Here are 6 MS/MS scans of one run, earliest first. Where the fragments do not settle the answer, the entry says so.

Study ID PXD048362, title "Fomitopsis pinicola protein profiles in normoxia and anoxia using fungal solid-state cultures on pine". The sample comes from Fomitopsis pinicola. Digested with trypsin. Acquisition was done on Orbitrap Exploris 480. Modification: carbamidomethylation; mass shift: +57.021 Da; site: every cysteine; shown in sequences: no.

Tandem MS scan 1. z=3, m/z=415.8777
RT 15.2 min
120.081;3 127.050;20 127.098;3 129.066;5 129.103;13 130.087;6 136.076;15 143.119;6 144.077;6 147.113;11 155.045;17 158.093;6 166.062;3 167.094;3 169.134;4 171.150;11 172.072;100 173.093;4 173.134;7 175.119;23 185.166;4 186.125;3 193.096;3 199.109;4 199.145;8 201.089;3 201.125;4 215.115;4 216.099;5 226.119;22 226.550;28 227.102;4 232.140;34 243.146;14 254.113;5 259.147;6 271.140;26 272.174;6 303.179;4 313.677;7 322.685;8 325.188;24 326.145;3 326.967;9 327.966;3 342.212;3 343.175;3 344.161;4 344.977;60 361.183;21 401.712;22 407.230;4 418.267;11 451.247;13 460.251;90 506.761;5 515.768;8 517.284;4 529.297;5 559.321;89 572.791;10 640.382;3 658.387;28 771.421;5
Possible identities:
- TNEVGLDREGR | possible
- TNEVGIDREGR | possible
The sequence fits with Ile and with Leu.
Neutral mass: 1244.611 Da
Assignments, assuming the first: y2 = 232.140 | y1 = 175.119 | y7++ = 401.712 | y3 = 361.183 | y8++ = 451.247 | y10++ = 572.791 | y9++ = 515.768 | y4++ = 259.147 | y1-NH3 = 158.093 | b2 = 216.099 | y9-H2O++ = 506.761 | y3-NH3 = 344.161 | y2-NH3 = 215.115 | y4 = 517.284 | y3-H2O = 343.175
Looks chimeric with: GNVVVEGR (2+, m/z 415.23): b2 = 172.072 | b3 = 271.140 | y4 = 460.251 | y5 = 559.321 | y6 = 658.387

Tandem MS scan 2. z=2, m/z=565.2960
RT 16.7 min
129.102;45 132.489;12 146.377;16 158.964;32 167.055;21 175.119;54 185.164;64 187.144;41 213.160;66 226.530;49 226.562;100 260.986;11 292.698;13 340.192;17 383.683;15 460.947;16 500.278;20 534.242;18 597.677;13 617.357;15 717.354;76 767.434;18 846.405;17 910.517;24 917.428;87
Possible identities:
- IVAEPTSEQR | probable
Monoisotopic mass: 1128.5775 Da; Precursor error: -0.0 ppm; Neutral mass: 1128.577 Da; Residues whose order the peaks leave open: I1-V2, A3-E4, P5-Q9
Assignments: y8 = 917.428 | y6 = 717.354 | b2 = 213.160 | a2 = 185.164 | y1 = 175.119

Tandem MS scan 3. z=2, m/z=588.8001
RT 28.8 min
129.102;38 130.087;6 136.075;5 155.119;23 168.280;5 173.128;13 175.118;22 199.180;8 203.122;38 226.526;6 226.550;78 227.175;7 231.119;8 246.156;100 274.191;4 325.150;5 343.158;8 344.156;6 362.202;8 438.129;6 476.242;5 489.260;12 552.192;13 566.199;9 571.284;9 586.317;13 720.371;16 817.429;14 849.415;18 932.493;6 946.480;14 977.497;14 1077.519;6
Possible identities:
- VMENVELSQK | probable
Monoisotopic mass: 1175.5856 Da; Precursor error: +0.0 ppm; Neutral mass: 1175.586 Da; Residues whose order the peaks leave open: E3-L7, S8-K10
Assignments: y1-H2O = 129.102 | a2 = 203.122 | y8 = 946.480 | y5-H2O = 586.317 | y3 = 362.202 | y1-NH3 = 130.087 | y9 = 1077.519

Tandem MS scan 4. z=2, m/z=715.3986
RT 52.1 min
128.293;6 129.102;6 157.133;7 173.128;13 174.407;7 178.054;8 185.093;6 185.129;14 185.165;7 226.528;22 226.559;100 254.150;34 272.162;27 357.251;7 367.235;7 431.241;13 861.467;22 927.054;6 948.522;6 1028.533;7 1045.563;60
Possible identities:
- LASIPSPLTNTSTK | probable
Monoisotopic mass: 1428.7824 Da; Precursor error: +0.2 ppm; Neutral mass: 1428.783 Da; Residues whose order the peaks leave open: L1-A2, P5-S6, P7-K14
Assignments: y10 = 1045.563 | b3-H2O = 254.150 | b3 = 272.162 | y8 = 861.467 | b2 = 185.129 | y8++ = 431.241 | y10-NH3 = 1028.533 | a2 = 157.133 | b4-H2O = 367.235 | internal PS = 185.093 | y1-H2O = 129.102

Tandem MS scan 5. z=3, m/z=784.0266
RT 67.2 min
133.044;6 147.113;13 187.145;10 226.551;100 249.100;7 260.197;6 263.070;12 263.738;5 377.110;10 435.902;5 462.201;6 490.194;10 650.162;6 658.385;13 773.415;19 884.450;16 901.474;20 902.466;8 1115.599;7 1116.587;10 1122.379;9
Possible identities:
- M[Oxidation]DNIAGDGDCGLTLQDGANGVLK | probable
Monoisotopic mass: 2349.0577 Da; Precursor error: +0.1 ppm; Neutral mass: 2349.058 Da; Residues whose order the peaks leave open: M1-D2, A5-G11, T13-L14, G17-V21
Assignments: y9 = 901.474 | y8 = 773.415 | y9-NH3 = 884.450 | y1 = 147.113 | y7 = 658.385 | b2 = 263.070 | b3 = 377.110 | b4 = 490.194 | b11 = 1122.379 | y11 = 1115.599 | y2 = 260.197 | a4 = 462.201 | imm(C(cam)) = 133.044

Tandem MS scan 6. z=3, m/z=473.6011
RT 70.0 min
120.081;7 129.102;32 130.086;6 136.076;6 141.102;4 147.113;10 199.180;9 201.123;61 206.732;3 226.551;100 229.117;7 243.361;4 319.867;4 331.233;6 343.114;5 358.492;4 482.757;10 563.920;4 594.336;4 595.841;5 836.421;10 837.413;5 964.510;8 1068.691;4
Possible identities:
- DILLKNEFDALK | probable
Monoisotopic mass: 1417.7817 Da; Precursor error: -0.1 ppm; Neutral mass: 1417.781 Da; Residues whose order the peaks leave open: D1-I2, N6-D9, A10-L11
Assignments: a2 = 201.123 | y1-H2O = 129.102 | y8++ = 482.757 | y1 = 147.113 | y7 = 836.421 | y8 = 964.510 | b2 = 229.117 | imm(F) = 120.081 | y1-NH3 = 130.086 | y3 = 331.233 | y10++ = 595.841